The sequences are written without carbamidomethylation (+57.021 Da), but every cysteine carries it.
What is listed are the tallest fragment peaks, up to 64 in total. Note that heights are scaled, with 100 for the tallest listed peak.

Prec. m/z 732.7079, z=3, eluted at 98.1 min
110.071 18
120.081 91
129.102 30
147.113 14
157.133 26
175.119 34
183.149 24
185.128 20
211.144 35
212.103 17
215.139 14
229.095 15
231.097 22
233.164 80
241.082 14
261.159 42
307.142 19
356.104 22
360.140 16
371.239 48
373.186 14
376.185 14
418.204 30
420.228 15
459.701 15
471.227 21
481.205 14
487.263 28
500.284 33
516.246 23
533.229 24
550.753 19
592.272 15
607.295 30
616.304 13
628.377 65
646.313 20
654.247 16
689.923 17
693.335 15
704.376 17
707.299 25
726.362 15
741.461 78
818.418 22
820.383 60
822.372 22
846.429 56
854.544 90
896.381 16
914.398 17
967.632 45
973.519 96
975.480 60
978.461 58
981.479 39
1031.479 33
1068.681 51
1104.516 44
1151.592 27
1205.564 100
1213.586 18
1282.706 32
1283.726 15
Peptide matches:
* QEDAPMIEPLVPEEKLETK (0.60)
Precursor neutral mass: 2195.102 Da
Fragment annotation: 147.113 [y1], 973.519 [y8], 487.263 [y8++], 914.398 [b8], 129.102 [y1-H2O], 241.082 [b2-NH3], 896.381 [b8-H2O]
Probably co-isolated: IPEHDLDPNVTIILKEPVR (3+), giving 175.119 [y1], 211.144 [b2], 371.239 [y3], 500.284 [y4], 592.272 [b5], 628.377 [y5], 741.461 [y6], 820.383 [b7], 854.544 [y7], 967.632 [y8], 1031.479 [b9], 1068.681 [y9]

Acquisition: organism=Mus musculus. Enzymatic digestion was performed using trypsin. Acquired on Orbitrap Exploris 480 with HCD.